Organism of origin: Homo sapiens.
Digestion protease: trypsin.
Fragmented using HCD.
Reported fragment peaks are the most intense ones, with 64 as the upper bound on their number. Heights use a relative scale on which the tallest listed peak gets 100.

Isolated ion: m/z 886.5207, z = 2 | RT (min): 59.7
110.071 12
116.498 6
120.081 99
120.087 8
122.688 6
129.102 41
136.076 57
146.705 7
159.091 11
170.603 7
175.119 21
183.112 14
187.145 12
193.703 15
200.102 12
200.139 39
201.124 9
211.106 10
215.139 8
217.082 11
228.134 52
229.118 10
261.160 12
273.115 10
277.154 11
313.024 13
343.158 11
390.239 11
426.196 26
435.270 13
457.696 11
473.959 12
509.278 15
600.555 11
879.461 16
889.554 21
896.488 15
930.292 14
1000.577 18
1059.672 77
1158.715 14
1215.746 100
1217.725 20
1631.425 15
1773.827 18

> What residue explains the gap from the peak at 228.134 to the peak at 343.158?
A residue mass of 115.027, that of aspartate (D), matches the observed gap of 115.024.

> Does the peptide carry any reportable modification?
No, none.

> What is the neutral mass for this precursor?
1771.027 Da = 2 × (m/z − 1.00728).

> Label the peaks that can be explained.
{"1215.746": "y11+", "120.081": "F immonium", "1059.672": "y9+", "228.134": "b2+", "200.139": "a2+", "426.196": "b4-H2O+", "175.119": "y1+", "889.554": "y7+", "1158.715": "y10+", "435.270": "y3+", "187.145": "TI-CO internal", "261.160": "LF internal", "217.082": "DT internal", "343.158": "b3+", "211.106": "b2-NH3+", "229.118": "LD internal", "201.124": "LD-CO internal", "215.139": "TI internal"}

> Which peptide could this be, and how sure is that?
NLDTIGVAVDLILLFR
Chance of being right: 99%

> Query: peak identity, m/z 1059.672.
The m/z 1059.672 peak is y9+, meaning the last 9 residues (AVDLILLFR), charge 1+.

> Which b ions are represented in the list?
b2 and b3.

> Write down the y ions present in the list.
y1, y3, y7, y9, y10 and y11.